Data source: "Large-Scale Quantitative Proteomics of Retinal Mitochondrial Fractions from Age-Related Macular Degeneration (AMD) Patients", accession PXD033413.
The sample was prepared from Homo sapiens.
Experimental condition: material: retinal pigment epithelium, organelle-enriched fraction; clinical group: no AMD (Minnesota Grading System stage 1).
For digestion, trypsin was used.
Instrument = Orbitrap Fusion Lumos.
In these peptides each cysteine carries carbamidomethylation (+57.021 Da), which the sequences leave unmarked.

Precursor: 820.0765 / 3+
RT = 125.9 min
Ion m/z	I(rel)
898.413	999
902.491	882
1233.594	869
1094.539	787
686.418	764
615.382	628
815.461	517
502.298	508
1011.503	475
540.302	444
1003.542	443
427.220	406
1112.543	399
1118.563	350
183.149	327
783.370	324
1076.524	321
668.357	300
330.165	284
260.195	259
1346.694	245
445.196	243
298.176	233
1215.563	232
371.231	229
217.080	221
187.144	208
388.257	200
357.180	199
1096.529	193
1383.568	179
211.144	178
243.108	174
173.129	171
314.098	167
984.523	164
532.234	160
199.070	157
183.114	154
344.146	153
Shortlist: {"PLSELQDDLTLDDTSEALNQLK": 0.99}
Calculated monoisotopic mass: 2457.2122 Da | Protein's organism: Homo sapiens | Peptide ends: one end was not made by the enzyme
Identified fragments:
- a2, 183.15
- internal SE-H2O, 199.07
- b2, 211.14
- internal SE, 217.08
- internal NQ, 243.11
- y2, 260.20
- b3, 298.18
- internal LSE, 330.17
- internal DDL, 344.15
- y3-NH3, 371.23
- y3, 388.26
- b4, 427.22
- internal DDLT, 445.20
- y4, 502.30
- b5, 540.30
- y5, 615.38
- b6, 668.36
- y6, 686.42
- y7, 815.46
- b8, 898.41
- y8, 902.49
- y9, 1003.54
- b9, 1011.50
- b10-H2O, 1094.54
- b10, 1112.54
- y10, 1118.56
- y11, 1233.59